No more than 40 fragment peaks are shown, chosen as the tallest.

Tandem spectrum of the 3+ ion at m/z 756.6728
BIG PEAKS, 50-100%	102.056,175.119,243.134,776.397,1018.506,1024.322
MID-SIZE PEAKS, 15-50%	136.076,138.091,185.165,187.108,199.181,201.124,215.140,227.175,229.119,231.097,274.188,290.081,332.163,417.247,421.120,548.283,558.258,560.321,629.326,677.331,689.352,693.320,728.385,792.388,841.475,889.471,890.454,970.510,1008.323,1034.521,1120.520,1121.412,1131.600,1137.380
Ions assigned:
175.12 y1
776.40 y6
102.06 immonium E
1024.32 b8
677.33 y5
548.28 y4
889.47 y7
274.19 y2
417.25 y3
1131.60 y9
290.08 b2
Putative IDs: {"C[+71.0371]DM[+15.9949]VDDEELLELVEME[+14.0157]VR": "35%", "C[+71.0371]DMVDDEELLELVEM[+15.9949]E[+14.0157]VR": "5%"}
The site of the modification is ambiguous.

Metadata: Sample source (organism): Bacillus subtilis subsp. subtilis str. 168. Conditions of this sample: strain: 168. Proteins were cut into peptides with trypsin. MS used: Q Exactive.